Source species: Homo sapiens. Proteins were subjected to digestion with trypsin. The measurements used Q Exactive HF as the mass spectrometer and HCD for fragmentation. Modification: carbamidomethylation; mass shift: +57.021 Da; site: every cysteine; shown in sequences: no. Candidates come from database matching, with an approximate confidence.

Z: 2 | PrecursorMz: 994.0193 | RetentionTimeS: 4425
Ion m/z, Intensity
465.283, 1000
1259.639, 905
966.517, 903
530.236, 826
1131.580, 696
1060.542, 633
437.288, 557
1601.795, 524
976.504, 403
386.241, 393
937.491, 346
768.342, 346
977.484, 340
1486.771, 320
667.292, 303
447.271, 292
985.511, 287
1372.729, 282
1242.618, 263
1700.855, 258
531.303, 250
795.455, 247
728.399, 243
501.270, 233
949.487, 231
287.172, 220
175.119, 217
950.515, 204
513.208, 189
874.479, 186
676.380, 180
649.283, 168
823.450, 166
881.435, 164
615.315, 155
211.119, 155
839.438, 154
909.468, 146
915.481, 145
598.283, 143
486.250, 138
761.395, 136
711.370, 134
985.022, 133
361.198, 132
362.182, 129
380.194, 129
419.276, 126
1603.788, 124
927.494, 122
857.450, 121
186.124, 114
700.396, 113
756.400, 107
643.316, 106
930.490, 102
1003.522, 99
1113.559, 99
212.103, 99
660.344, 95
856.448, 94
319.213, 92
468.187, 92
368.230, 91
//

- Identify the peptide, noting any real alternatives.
  TGKVDNIQAGELTEGIWR
P(correct): 99%

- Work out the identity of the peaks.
  175.12 is y1 | 186.12 is GK internal | 287.17 is b3 | 361.20 is y2 | 368.23 is b4-H2O | 386.24 is b4 | 501.27 is b5 | 531.30 is y4 | 598.28 is b6-NH3 | 615.32 is b6 | 643.32 is y5-NH3 | 660.34 is y5 | 700.40 is a7 | 711.37 is b7-NH3 | 728.40 is b7 | 761.40 is y6 | 839.44 is b8-NH3 | 856.45 is b8 | 857.45 is y7-NH3 | 874.48 is y7 | 909.47 is b9-H2O | 927.49 is b9 | 966.52 is b10-H2O | 985.02 is parent-H2O²⁺ | 985.51 is parent-NH3²⁺ | 1003.52 is y8 | 1060.54 is y9 | 1113.56 is b11 | 1131.58 is y10 | 1242.62 is y11-NH3 | 1259.64 is y11 | 1372.73 is y12 | 1486.77 is y13 | 1601.80 is y14 | 1700.86 is y15

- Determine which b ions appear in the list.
  b3, b4, b5, b6, b7, b8, b9 and b11.

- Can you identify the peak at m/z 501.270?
  The ion observed at m/z 501.270 is b5. It represents the first 5 residues (TGKVD), charge 1+.

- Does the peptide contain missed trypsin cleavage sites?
  1, C-terminal to K3.